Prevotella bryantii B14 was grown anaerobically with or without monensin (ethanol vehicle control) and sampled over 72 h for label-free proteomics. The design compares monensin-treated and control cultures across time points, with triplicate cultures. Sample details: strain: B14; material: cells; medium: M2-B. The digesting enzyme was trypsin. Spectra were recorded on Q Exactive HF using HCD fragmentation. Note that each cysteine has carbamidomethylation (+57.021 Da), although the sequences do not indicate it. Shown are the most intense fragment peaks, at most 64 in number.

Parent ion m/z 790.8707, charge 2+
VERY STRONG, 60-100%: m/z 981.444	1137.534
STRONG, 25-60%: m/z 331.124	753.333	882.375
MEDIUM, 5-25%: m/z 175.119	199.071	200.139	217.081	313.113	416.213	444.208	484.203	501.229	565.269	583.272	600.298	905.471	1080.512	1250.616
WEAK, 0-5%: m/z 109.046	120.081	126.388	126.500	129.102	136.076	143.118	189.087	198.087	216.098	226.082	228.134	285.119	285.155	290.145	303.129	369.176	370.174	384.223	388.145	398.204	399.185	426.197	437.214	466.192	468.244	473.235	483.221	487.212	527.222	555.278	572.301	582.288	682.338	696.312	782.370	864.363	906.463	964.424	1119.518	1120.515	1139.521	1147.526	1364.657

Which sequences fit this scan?
DTNIGVVEGMQFDR (prob. 99%)

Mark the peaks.
120.081 → Imm-F
175.119 → y1
189.087 → a2
198.087 → int. TN-H2O
199.071 → b2-H2O
200.139 → int. NI-CO
216.098 → int. TN
217.081 → b2
228.134 → int. NI
285.155 → int. NIG
290.145 → y2
303.129 → a3
313.113 → b3-H2O
331.124 → b3
384.223 → int. NIGV
416.213 → a4
426.197 → b4-H2O
437.214 → y3
444.208 → b4
473.235 → a5
483.221 → b5-H2O
484.203 → b5-NH3
501.229 → b5
565.269 → y4
572.301 → a6
582.288 → b6-H2O
583.272 → b6-NH3
600.298 → b6
682.338 → b7-NH3
696.312 → y5
753.333 → y6
864.363 → y7-H2O
882.375 → y7
964.424 → y8-NH3
981.444 → y8
1080.512 → y9
1119.518 → y10-H2O
1120.515 → y10-NH3
1137.534 → y10
1250.616 → y11
1364.657 → y12

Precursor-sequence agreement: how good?
Calc. m/z 790.8723, error -2.0 ppm.